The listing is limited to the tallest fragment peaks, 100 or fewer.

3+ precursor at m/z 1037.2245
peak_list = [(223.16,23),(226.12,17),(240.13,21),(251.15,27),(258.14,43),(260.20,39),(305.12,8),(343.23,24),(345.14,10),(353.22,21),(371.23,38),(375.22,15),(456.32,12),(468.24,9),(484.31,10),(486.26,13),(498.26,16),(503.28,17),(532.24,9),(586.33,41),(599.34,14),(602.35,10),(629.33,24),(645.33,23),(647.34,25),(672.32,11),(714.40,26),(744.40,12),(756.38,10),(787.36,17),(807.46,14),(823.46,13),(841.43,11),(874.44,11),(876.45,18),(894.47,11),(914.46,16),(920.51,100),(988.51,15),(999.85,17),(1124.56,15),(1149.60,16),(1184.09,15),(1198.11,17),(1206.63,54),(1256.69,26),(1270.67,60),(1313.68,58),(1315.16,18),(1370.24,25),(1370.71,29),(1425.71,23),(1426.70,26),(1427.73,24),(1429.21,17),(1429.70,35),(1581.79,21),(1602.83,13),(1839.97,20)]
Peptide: IGSLIDVNQSKDPEGLRVFYYLVQDLK
Reliability: secure, 99%
Monoisotopic mass: 3108.6496 Da | Precursor error: +0.7 ppm | Share of listed intensity explained: 50% | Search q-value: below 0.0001 | Precursor neutral mass: 3108.652 Da
Peak assignments:
y15 2+ 920.51
b12 1270.67
y22 2+ 1313.68
y20 2+ 1206.63
b3 258.14
y2 260.20
b4 371.23
y23 2+ 1370.24
a4 343.23
b25 2+ 1425.71
b3-H2O 240.13
b4-H2O 353.22
y15 1839.97
y4 503.28
b21 2+ 1198.11
y19 2+ 1149.60
y3 375.22
y13 2+ 807.46
b6 599.34
y4-NH3 486.26
a5 456.32
b5 484.31
y5 602.35

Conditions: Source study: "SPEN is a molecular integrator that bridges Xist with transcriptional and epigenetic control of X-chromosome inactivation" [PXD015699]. Sample origin: Mus musculus. Sample details: material: nuclear extract; extract: GFP-trap immunoprecipitate. The proteins had been digested by trypsin. These are HCD spectra acquired on Q Exactive HF-X.